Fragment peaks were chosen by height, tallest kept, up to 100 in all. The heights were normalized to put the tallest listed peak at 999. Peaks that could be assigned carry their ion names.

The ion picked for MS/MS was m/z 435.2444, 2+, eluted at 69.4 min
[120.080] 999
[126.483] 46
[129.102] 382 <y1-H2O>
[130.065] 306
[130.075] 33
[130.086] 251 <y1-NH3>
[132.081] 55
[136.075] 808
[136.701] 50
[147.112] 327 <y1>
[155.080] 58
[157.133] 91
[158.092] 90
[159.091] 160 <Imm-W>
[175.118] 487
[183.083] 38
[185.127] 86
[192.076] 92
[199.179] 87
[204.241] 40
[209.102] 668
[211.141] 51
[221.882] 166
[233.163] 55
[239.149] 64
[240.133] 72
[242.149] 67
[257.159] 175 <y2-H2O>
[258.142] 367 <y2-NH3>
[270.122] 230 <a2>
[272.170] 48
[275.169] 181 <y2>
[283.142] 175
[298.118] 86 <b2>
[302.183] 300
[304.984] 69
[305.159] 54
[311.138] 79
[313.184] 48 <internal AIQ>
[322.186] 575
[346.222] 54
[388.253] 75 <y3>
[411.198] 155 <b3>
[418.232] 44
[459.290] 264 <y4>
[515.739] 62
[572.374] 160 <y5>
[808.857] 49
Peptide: [-17.0265]-QWLAIQK (near certain, 99%)
Monoisotopic mass: 868.4807 Da
Intensity explained: 32%
From protein: Protein AATF (Aatf, Q9JKX4)
Order not fixed by the main ion series: Q1-W2

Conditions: Species of origin: Mus musculus. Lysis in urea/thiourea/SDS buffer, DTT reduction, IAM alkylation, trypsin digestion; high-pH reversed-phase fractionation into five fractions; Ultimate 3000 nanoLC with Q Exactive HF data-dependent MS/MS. Recorded for this sample: material: male germ cells; fraction: fraction 5. Protease: trypsin. The fragmentation method was HCD, and the measurements were made on Q Exactive HF.